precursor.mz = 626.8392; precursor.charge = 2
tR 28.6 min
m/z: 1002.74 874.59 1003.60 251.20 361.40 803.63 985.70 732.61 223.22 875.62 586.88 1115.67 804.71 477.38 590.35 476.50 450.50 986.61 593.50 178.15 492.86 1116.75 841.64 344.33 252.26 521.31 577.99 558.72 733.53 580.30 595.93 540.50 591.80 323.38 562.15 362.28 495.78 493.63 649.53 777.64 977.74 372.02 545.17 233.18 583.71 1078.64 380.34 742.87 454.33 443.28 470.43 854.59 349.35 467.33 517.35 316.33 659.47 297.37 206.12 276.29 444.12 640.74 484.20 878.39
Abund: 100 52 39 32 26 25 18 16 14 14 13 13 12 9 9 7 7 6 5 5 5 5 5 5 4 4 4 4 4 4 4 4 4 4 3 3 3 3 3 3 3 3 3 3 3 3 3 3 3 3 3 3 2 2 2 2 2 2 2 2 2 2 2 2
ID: HLQAAQQSLTR
Confidence: very high, 99%
Chemical formula: C52H89N19O17 | Theoretical neutral mass: 1251.6684 Da | Mass error: -3.6 ppm | Share of listed intensity explained: 71% | Bonds covered: 8 of 10 | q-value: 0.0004 | From protein: Protein Gawky (gw, Q8SY33) | Protein's organism: Drosophila melanogaster | Measured neutral mass: 1251.664 Da
Assignments:
ion	m/z
a2+	223.22
b2+	251.20
y2+	276.29
b3-H2O+	361.40
b4+	450.50
y4+	476.50
b6+	649.53
y6+	732.61
y6+ isotope	733.53
b7+	777.64
y7+	803.63
y7+ isotope	804.71
y8+	874.59
y8+ isotope	875.62
b9+	977.74
y9-NH3+	985.70
y9-NH3+ isotope	986.61
y9+	1002.74
y9+ isotope	1003.60
y10+	1115.67
y10+ isotope	1116.75

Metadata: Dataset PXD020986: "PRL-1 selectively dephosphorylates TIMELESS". The origin of the sample is Drosophila melanogaster. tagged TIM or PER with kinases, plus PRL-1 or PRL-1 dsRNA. Sample conditions: strain: S2; material: cells, immunoprecipitated gel band. Peptides were produced with trypsin as the protease. The instrument in this experiment was LTQ Orbitrap Elite; ions were fragmented by CID. Expect fragment mass errors of up to 0.5 m/z.